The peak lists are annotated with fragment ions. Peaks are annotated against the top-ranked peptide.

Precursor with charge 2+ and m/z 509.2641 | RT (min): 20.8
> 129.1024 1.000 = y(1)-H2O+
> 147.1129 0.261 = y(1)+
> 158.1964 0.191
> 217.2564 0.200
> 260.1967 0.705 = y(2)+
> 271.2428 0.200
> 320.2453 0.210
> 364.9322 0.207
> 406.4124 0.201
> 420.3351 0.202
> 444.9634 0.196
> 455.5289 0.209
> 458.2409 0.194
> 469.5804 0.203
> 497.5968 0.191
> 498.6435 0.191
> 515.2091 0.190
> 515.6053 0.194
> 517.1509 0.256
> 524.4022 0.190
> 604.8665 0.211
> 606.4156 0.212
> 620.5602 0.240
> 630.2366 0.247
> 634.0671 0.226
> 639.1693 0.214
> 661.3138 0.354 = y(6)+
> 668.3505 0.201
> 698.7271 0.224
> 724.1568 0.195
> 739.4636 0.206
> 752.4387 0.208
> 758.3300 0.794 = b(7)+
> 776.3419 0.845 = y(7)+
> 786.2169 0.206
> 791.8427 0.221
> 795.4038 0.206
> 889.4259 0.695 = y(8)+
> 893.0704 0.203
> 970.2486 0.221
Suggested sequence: KLDGDNDLK, 0.99
Formula: C42H72N12O17; Explained intensity: 40%; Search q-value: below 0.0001; Protein's organism: Chlamydomonas reinhardtii; Neutral mass: 1016.514 Da

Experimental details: Sample organism: Chlamydomonas reinhardtii. Conditions of this sample: material: soluble secretome of mating gametes; extract: SDS-PAGE gel slice, tryptic digest. For digestion, trypsin was used. Instrument = Orbitrap Fusion.